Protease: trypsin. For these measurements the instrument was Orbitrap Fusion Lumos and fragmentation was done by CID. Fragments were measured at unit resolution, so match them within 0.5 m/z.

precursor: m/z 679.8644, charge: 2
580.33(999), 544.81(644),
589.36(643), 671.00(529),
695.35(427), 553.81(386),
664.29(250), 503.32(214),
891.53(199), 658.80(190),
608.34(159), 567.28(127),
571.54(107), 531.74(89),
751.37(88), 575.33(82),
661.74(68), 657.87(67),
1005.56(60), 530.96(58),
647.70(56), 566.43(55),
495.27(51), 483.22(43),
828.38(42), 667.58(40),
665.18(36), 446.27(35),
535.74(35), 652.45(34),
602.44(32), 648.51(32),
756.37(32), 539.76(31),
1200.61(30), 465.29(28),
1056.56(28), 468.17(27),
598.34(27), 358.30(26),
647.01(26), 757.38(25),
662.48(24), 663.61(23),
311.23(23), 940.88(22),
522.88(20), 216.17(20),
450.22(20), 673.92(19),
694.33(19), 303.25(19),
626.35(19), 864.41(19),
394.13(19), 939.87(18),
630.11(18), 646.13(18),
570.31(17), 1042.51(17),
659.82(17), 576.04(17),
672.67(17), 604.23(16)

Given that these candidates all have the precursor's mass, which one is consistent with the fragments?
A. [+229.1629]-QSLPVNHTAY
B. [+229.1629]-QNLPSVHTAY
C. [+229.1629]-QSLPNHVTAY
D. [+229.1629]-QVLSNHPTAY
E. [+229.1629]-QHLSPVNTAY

[+229.1629]-QHLSPVNTAY, labeled E. The number of matched b and y ions is 6 for A, 5 for B, 5 for C, 7 for D and 15 for E.

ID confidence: near certain, 99%
Peak identities:
b1 358.30
y4 468.17
b2 495.27
b7(2+) 503.32
b8-H2O(2+) 544.81
b8(2+) 553.81
y5 567.28
a3 580.33
b9(2+) 589.36
b3 608.34
y6 664.29
y6 iso1 665.18
precursor-H2O(2+) 671.00
b4 695.35
y7 751.37
b6 891.53
b7 1005.56